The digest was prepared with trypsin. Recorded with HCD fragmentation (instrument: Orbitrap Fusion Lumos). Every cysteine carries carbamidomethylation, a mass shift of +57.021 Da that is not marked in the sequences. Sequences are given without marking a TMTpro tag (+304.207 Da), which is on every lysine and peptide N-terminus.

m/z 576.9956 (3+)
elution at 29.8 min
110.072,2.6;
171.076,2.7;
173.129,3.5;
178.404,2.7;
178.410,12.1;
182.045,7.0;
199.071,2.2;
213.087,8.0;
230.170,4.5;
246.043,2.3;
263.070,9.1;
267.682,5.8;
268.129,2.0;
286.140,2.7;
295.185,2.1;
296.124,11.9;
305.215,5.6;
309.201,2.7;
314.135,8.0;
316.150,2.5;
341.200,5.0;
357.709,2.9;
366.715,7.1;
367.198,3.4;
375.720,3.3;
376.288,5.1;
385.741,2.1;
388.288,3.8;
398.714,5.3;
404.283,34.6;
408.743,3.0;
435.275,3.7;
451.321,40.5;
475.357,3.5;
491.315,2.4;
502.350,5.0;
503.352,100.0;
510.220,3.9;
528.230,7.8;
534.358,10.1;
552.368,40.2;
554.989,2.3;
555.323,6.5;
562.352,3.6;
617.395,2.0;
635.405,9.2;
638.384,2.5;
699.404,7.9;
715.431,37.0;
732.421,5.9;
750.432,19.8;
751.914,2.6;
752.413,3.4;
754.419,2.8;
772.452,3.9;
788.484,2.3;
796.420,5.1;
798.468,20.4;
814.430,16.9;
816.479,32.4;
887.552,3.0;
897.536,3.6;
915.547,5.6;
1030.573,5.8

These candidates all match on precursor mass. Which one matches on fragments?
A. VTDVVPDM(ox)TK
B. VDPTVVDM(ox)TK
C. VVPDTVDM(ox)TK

Select C (VVPDTVDM(ox)TK). b and y ions with a match: 8 for A, 8 for B and 10 for C.

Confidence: very high, 99%
Fragment ions: 451.32 = y1 | 552.37 = y2 | 699.40 = y3 | 814.43 = y4 | 404.28 = b1 | 503.35 = b2 | 715.43 = b4 | 816.48 = b5 | 915.55 = b6 | 1030.57 = b7 | 534.36 = y2-18 | 267.68 = y2-18^2 | 635.41 = y3-64 | 341.20 = y3-18^2 | 750.43 = y4-64 | 796.42 = y4-18 | 398.71 = y4-18^2 | 798.47 = b5-18 | 897.54 = b6-18 | 376.29 = a1 | 475.36 = a2 | 788.48 = a5 | 887.55 = a6 | 213.09 = int. PD | 263.07 = int. DM(ox) | 296.12 = int. PDT-18 | 314.14 = int. PDT | 316.15 = int. DTV | 528.23 = int. PDTVD | 305.22 = whole tag